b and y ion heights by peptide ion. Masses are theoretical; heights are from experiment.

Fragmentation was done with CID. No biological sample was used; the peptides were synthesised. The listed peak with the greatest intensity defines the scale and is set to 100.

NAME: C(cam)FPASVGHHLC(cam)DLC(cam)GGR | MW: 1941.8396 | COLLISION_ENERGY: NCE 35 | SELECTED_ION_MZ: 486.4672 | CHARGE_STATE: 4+
145.085: 1 = y3^2;
175.119: 7 = y1;
225.100: 9 = y4^2;
232.140: 1 = y2;
289.162: 31 = y3;
308.106: 11 = b2;
339.155: 5 = y6^2;
363.164: 1 = y9^3;
369.512: 4 = b10^3;
405.159: 4 = b3;
408.850: 4 = y10^3;
419.171: 7 = y7^2;
427.857: 6 = y11^3;
428.692: 10 = b8^2;
449.193: 66 = y4;
460.880: 31 = y12^3;
461.197: 31 = b12^3;
475.713: 17 = y8^2;
476.196: 4 = b4;
489.891: 1 = y13^3;
497.222: 4 = b9^2;
498.892: 14 = b13^3;
513.570: 4 = y14^3;
544.242: 10 = y9^2;
545.921: 100 = y15^3;
552.236: 4 = b14^3;
562.277: 6 = y5;
563.228: 9 = b5;
571.243: 7 = b15^3;
594.944: 8 = y16^3;
612.772: 15 = y10^2;
641.282: 22 = y11^2;
662.297: 3 = b6;
677.304: 6 = y6;
691.292: 57 = b12^2;
734.333: 6 = y13^2;
747.834: 19 = b13^2;
827.850: 1 = b14^2;
837.334: 1 = y7;
856.361: 1 = b15^2;
856.377: 1 = b8;
993.436: 1 = b9;
1106.520: 1 = b10

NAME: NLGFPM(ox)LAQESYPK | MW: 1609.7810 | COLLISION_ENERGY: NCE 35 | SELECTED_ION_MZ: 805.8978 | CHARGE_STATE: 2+
228.134: 2 = b2;
244.166: 3 = y2;
285.156: 15 = b3;
407.229: 4 = y3;
432.224: 12 = b4;
468.245: 1 = y8^2;
494.261: 3 = y4;
529.277: 1 = b5;
590.289: 36 = y10^2;
623.304: 4 = y5;
663.824: 10 = y11^2;
676.312: 2 = b6;
692.334: 14 = y12^2;
748.876: 9 = y13^2;
751.362: 6 = y6;
789.396: 4 = b7;
822.399: 8 = y7;
860.433: 1 = b8;
935.483: 4 = y8;
988.492: 1 = b9;
1082.519: 2 = y9;
1117.535: 2 = b10;
1179.571: 100 = y10;
1204.567: 3 = b11;
1326.640: 3 = y11;
1367.630: 7 = b12;
1383.661: 11 = y12;
1464.683: 1 = b13;
1496.745: 1 = y13

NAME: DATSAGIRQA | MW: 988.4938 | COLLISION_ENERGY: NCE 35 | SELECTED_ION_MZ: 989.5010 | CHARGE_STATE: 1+
288.119: 1 = b3;
374.215: 1 = y3;
375.151: 1 = b4;
446.188: 1 = b5;
487.299: 1 = y4;
503.210: 1 = b6;
544.320: 1 = y5;
615.357: 2 = y6;
616.294: 1 = b7;
702.389: 2 = y7;
772.395: 13 = b8;
803.437: 5 = y8;
874.474: 100 = y9;
900.453: 6 = b9

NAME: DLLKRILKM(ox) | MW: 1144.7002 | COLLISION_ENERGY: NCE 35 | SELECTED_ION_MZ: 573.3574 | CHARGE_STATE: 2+
166.053: 3 = y1;
229.118: 6 = b2;
294.148: 7 = y2;
313.703: 1 = b5^2;
338.712: 1 = y5^2;
342.202: 1 = b3;
370.245: 1 = b6^2;
402.760: 3 = y6^2;
407.232: 2 = y3;
426.787: 4 = b7^2;
459.302: 12 = y7^2;
490.834: 100 = b8^2;
515.844: 26 = y8^2;
520.316: 3 = y4;
626.398: 3 = b5;
676.417: 7 = y5;
739.482: 6 = b6;
804.512: 9 = y6;
852.567: 16 = b7;
917.596: 4 = y7;
980.661: 12 = b8

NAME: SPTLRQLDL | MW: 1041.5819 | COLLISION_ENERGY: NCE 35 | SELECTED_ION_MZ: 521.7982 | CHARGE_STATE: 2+
185.092: 4 = b2;
247.129: 21 = y2;
278.166: 1 = b5^2;
286.140: 2 = b3;
322.690: 1 = y5^2;
342.195: 1 = b6^2;
360.213: 2 = y3;
398.737: 11 = b7^2;
399.224: 11 = b4;
429.756: 12 = y7^2;
456.251: 100 = b8^2;
478.282: 12 = y8^2;
488.271: 4 = y4;
555.325: 7 = b5;
644.373: 15 = y5;
683.383: 8 = b6;
757.457: 7 = y6;
796.468: 38 = b7;
858.504: 11 = y7;
911.495: 9 = b8;
955.557: 1 = y8

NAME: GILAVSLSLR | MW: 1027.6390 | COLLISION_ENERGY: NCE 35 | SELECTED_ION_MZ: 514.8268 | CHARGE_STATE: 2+
171.113: 5 = b2;
175.119: 38 = y1;
284.197: 23 = b3;
288.179: 30 = y5^2;
288.203: 30 = y2;
355.234: 33 = b4;
373.232: 2 = y7^2;
375.235: 52 = y3;
429.774: 46 = y8^2;
454.302: 75 = b5;
486.316: 29 = y9^2;
488.319: 60 = y4;
541.334: 22 = b6;
575.351: 100 = y5;
654.419: 35 = b7;
674.420: 70 = y6;
741.451: 19 = b8;
745.457: 45 = y7;
854.535: 8 = b9;
858.541: 27 = y8

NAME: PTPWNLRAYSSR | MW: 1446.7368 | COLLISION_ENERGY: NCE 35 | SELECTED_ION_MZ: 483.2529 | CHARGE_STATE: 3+
175.095: 1 = y3^2;
175.119: 1 = y1;
199.108: 6 = b2;
262.151: 1 = y2;
292.145: 1 = y5^2;
296.160: 1 = b3;
349.183: 1 = y3;
370.196: 1 = y6^2;
426.738: 1 = y7^2;
468.756: 2 = b8^2;
512.246: 1 = y4;
550.288: 1 = b9^2;
576.799: 2 = y9^2;
583.283: 1 = y5;
593.804: 1 = b10^2;
596.283: 1 = b5;
625.325: 100 = y10^2;
637.320: 1 = b11^2;
675.849: 4 = y11^2;
709.367: 1 = b6;
739.385: 1 = y6;
852.469: 1 = y7;
865.468: 1 = b7

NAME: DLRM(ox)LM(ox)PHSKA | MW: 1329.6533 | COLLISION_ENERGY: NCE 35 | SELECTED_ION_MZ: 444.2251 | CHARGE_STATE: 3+
153.095: 1 = y3^2;
218.150: 3 = y2;
221.624: 2 = y4^2;
229.118: 4 = b2;
266.631: 2 = b4^2;
270.150: 28 = y5^2;
305.182: 13 = y3;
323.173: 16 = b5^2;
343.668: 4 = y6^2;
396.691: 28 = b6^2;
400.210: 22 = y7^2;
513.747: 11 = b8^2;
532.255: 8 = b4;
539.294: 100 = y5;
551.778: 14 = y9^2;
557.263: 10 = b9^2;
608.320: 2 = y10^2;
621.310: 30 = b10^2;
645.339: 22 = b5;
686.329: 4 = y6;
792.374: 12 = b6;
799.413: 1 = y7;
889.427: 1 = b7;
1026.486: 1 = b8

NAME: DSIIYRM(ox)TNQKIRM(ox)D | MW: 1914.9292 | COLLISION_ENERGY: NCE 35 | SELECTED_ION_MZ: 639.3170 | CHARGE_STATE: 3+
203.066: 4 = b2;
275.636: 1 = y4^2;
281.080: 1 = y2;
316.150: 15 = b3;
339.684: 3 = y5^2;
374.703: 1 = b6^2;
403.713: 2 = y6^2;
429.234: 8 = b4;
437.181: 10 = y3;
448.221: 1 = b7^2;
460.735: 4 = y7^2;
498.745: 1 = b8^2;
511.258: 3 = y8^2;
550.265: 23 = y4;
555.766: 3 = b9^2;
584.776: 2 = y9^2;
592.298: 2 = b5;
662.827: 7 = y10^2;
678.360: 19 = y5;
683.843: 2 = b11^2;
740.385: 6 = b12^2;
744.358: 72 = y11^2;
748.399: 5 = b6;
800.900: 100 = y12^2;
806.419: 8 = y6;
818.435: 8 = b13^2;
857.442: 21 = y13^2;
891.953: 1 = b14^2;
895.434: 3 = b7;
900.958: 1 = y14^2;
920.462: 3 = y7;
996.482: 3 = b8;
1021.510: 1 = y8;
1110.525: 5 = b9;
1168.545: 1 = y9;
1238.583: 4 = b10;
1366.678: 1 = b11;
1479.762: 1 = b12

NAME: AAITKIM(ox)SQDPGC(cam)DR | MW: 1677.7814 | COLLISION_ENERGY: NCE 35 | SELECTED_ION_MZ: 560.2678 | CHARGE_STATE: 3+
175.119: 2 = y1;
225.592: 1 = y3^2;
243.158: 1 = b5^2;
254.103: 1 = y4^2;
256.166: 6 = b3;
290.146: 1 = y2;
302.629: 20 = y5^2;
357.213: 6 = b4;
373.217: 2 = b7^2;
416.733: 1 = b8^2;
424.172: 2 = y7^2;
450.177: 1 = y3;
467.688: 8 = y8^2;
485.308: 3 = b5;
507.198: 14 = y4;
538.276: 40 = b10^2;
586.803: 1 = b11^2;
597.748: 3 = y10^2;
598.392: 6 = b6;
604.251: 35 = y5;
615.313: 2 = b12^2;
661.795: 14 = y11^2;
695.329: 1 = b13^2;
712.319: 64 = y12^2;
719.278: 15 = y6;
745.428: 5 = b7;
752.842: 2 = b14^2;
768.861: 100 = y13^2;
804.379: 3 = y14^2;
832.460: 2 = b8;
847.336: 1 = y7;
934.368: 3 = y8;
960.518: 2 = b9;
1075.545: 7 = b10;
1081.404: 1 = y9

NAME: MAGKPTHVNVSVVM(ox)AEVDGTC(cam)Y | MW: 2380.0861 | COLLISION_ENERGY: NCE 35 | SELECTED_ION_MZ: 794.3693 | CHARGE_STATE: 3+
243.131: 1 = b5^2;
260.106: 1 = b3;
342.112: 22 = y2;
362.184: 1 = b7^2;
388.201: 5 = b4;
443.159: 3 = y3;
468.740: 4 = b9^2;
485.254: 1 = b5;
500.181: 13 = y4;
518.274: 27 = b10^2;
561.790: 14 = b11^2;
611.324: 31 = b12^2;
615.208: 23 = y5;
660.858: 46 = b13^2;
714.276: 25 = y6;
723.361: 6 = b7;
734.376: 47 = b14^2;
769.895: 33 = b15^2;
822.429: 3 = b8;
834.416: 66 = b16^2;
843.319: 8 = y7;
883.950: 100 = b17^2;
898.403: 3 = y16^2;
914.356: 12 = y8;
936.472: 1 = b9;
941.464: 31 = b18^2;
948.927: 3 = y17^2;
969.974: 15 = b19^2;
1020.498: 97 = b20^2;
1035.540: 8 = b10;
1061.391: 17 = y9;
1061.501: 17 = y19^2;
1090.012: 17 = y20^2;
1122.572: 2 = b11;
1125.530: 3 = y21^2;
1160.460: 9 = y10;
1221.641: 1 = b12;
1259.528: 3 = y11;
1320.709: 1 = b13;
1346.560: 3 = y12;
1445.629: 1 = y13;
1559.672: 1 = y14

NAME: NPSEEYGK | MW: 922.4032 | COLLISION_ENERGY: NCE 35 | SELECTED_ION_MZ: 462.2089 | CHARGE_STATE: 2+
147.113: 4 = y1;
204.134: 15 = y2;
212.103: 11 = b2;
299.135: 2 = b3;
356.661: 10 = y6^2;
367.198: 23 = y3;
405.187: 100 = y7^2;
428.178: 4 = b4;
496.240: 10 = y4;
557.220: 4 = b5;
625.283: 13 = y5;
712.315: 31 = y6;
720.284: 3 = b6;
777.305: 3 = b7;
809.368: 5 = y7

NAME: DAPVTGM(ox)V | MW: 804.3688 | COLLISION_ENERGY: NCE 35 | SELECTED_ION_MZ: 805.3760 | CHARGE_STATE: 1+
265.122: 1 = y2;
284.124: 1 = b3;
322.143: 1 = y3;
383.193: 1 = b4;
423.191: 12 = y4;
484.240: 4 = b5;
522.259: 1 = y5;
541.262: 3 = b6;
619.312: 100 = y6;
688.297: 19 = b7;
690.349: 2 = y7